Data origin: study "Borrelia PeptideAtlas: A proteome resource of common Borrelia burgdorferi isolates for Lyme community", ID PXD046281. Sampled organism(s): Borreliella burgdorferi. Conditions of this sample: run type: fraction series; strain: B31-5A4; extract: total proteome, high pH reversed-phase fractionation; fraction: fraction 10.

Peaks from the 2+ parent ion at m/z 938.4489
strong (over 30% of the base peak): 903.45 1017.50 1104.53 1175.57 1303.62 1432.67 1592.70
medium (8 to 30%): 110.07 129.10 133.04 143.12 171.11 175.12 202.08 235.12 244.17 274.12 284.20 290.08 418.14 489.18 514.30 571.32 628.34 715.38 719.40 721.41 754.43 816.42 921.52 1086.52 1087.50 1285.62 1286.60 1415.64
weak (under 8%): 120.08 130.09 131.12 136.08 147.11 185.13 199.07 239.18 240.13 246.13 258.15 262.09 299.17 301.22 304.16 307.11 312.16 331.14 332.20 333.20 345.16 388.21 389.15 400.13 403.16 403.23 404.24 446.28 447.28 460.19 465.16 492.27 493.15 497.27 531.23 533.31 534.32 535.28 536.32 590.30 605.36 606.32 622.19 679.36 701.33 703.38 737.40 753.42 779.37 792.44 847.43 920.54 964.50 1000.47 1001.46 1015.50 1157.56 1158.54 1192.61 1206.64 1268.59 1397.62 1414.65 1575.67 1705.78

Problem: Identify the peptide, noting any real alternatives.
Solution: VAIC(+57.02)EQASNSTSGGPLER [0.99]

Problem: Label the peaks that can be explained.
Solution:
y11: 1104.53
y12: 1175.57
y13: 1303.62
y15: 1592.70
y14: 1432.67
y10: 1017.50
y9: 903.45
b2: 171.11
y7: 715.38
int C(+57.02)E: 290.08
y13-NH3: 1286.60
int C(+57.02)EQ: 418.14
y1: 175.12
y6: 628.34
y8: 816.42
int C(+57.02)EQA: 489.18
int IC(+57.02): 274.12
Imm-C(cam): 133.04
y11-NH3: 1087.50
y14-NH3: 1415.64
a2: 143.12
y5: 571.32
b3: 284.20
int SN: 202.08
y4: 514.30
y13-H2O: 1285.62
y11-H2O: 1086.52
int C(+57.02)E-CO: 262.09
y12-NH3: 1158.54
y14-H2O: 1414.65
y10-NH3: 1000.47
y15-NH3: 1575.67
y16: 1705.78
y12-H2O: 1157.56
int AIC(+57.02): 345.16
int AI: 185.13
y4-NH3: 497.27
int IC(+57.02)E: 403.16
y2: 304.16
y10-NH3 isotope: 1001.46
int IC(+57.02)-CO: 246.13
int C(+57.02)EQ-H2O: 400.13
int IC(+57.02)EQ: 531.23
b6: 701.33

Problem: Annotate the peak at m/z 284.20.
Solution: The signal at m/z 284.20 is annotated b3: the first 3 residues (VAI), charge 1+.

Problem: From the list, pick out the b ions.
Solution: b2, b3 and b6.

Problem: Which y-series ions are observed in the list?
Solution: y1, y2, y4, y5, y6, y7, y8, y9, y10, y11, y12, y13, y14, y15 and y16.